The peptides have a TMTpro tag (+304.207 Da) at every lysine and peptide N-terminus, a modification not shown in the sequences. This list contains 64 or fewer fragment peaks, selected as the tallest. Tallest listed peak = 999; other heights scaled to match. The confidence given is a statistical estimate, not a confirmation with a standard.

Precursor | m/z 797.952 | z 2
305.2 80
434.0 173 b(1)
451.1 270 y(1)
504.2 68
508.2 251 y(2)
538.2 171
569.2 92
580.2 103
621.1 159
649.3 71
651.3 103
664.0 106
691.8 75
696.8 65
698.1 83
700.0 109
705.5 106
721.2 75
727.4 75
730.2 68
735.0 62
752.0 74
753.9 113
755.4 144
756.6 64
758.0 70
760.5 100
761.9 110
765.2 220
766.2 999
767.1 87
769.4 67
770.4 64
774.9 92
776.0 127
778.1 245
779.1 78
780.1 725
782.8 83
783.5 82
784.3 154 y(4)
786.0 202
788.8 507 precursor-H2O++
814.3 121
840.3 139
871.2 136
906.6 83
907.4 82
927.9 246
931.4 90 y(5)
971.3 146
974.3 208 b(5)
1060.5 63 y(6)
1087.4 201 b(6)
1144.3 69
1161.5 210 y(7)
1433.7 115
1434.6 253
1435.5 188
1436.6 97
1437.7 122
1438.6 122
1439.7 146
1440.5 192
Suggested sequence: ETEFYLGK, probability 0.99
Molecular formula: C62[13C]14H117N11[15N]4O21; Cleavages seen: 7 of 7; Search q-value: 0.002; Organism: Homo sapiens; Measured neutral mass: 1593.889 Da; Residues the ladder does not order: none

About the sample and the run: The biological source of the sample is Homo sapiens. enzyme=trypsin. Tandem mass spectra were obtained on Orbitrap Fusion Lumos by means of CID fragmentation. Fragment m/z values are accurate only to about 0.5.